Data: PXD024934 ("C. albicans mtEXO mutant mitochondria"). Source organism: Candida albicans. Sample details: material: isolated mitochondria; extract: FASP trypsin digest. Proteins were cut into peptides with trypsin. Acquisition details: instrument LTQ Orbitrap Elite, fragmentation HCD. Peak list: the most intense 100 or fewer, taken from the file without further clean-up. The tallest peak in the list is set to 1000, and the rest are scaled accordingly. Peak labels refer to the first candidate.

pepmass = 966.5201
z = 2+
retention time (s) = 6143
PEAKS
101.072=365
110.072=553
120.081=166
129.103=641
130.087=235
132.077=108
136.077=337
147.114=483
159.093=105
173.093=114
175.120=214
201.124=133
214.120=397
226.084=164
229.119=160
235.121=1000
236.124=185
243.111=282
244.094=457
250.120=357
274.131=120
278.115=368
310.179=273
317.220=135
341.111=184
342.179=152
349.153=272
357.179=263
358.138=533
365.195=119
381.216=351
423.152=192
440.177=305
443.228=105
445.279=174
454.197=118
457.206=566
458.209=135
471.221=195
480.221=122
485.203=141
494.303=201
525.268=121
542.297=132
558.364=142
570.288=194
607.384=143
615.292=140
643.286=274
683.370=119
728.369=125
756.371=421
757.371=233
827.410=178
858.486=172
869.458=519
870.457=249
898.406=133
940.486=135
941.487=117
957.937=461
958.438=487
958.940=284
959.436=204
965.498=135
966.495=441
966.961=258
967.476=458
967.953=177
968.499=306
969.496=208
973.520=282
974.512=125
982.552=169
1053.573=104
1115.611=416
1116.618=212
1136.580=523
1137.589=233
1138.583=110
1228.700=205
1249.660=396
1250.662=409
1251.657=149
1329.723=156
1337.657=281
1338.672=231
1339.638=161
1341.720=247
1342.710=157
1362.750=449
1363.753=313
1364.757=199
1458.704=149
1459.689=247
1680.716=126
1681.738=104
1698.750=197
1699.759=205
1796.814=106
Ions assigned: 147.114 y1 +K, 310.179 y2 +Y, 381.216 y3 +A, 494.303 y4 +I, 607.384 y5 +L, 858.486 y7 +NH, 973.520 y8 +D, 1136.580 y9 +Y, 1249.660 y10 +L, 1362.750 y11 +L, 214.120 b2 +VN, 342.179 b3 +Q, 457.206 b4 +D, 570.288 b5 +I, 683.370 b6 +L, 129.103 y1-H2O, 130.087 y1-NH3, 440.177 b4-NH3, 542.297 a5, 357.179 internal-QDI, 358.138 internal-NQD, 365.195 internal-NHL, 471.221 internal-NQDI, 480.221 internal-DNHL, 101.072 Q immonium, 110.072 H immonium, 136.077 Y immonium, 458.209 b4 M+1, 1137.589 y9 M+1, 1138.583 y9 M+2, 1250.662 y10 M+1, 1251.657 y10 M+2, 1363.753 y11 M+1, 1364.757 y11 M+2
Proposed sequence: VNQDILLYDNHLIAYK 0.99
Mods: none; Elemental formula: C89H138N22O26; Calculated mass: 1931.0153 Da; Precursor mass error: +5.4 ppm; Bonds covered: 13 of 15; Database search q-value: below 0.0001; Source protein: Coatomer subunit zeta (CAALFM_CR03600CA, Q5A006); Location: 67-82